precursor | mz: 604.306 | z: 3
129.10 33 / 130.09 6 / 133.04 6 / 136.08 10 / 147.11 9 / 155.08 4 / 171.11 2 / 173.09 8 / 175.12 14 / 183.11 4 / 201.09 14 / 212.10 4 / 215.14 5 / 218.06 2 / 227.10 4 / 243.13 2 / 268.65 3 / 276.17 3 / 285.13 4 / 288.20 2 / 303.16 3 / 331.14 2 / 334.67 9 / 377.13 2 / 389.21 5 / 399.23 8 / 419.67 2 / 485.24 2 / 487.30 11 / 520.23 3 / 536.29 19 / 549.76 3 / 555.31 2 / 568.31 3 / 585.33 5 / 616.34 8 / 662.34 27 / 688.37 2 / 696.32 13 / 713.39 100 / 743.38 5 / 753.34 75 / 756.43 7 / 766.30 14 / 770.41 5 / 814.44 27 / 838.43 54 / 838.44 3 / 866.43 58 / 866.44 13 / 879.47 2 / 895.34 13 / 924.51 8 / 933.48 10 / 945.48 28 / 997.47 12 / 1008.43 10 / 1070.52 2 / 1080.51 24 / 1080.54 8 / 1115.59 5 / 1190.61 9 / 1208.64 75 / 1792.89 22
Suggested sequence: RIEHC(cam)GLMTPEQIAR, 0.99
Elemental formula: C75H127N25O23S2
Cleavages seen: 10 of 14
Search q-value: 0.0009
Observed mass: 1809.896 Da
Specificity: one end was not made by the enzyme
Annotated peaks:
133.04  immonium C(cam)
171.11  int GL
175.12  y1
215.14  int IE-CO
218.06  int C(cam)G
227.10  int PE
243.13  int IE
268.65  b4²⁺
331.14  int C(cam)GL
399.23  b3
487.30  y4
536.29  b4
549.76  b9²⁺
616.34  y5
696.32  b5
713.39  y6
753.34  b6
814.44  y7
838.43  a7
866.43  b7
945.48  y8
997.47  b8
1080.51  b9-H2O
1115.59  y10

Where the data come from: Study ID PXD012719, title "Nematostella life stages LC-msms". The sample is from Nematostella vectensis. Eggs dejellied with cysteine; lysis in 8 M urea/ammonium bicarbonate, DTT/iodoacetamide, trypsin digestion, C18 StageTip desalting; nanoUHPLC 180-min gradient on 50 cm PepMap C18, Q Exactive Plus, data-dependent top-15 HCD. enzyme=trypsin. Where isotope peaks gave a fragment's charge, it was converted to its singly charged m/z.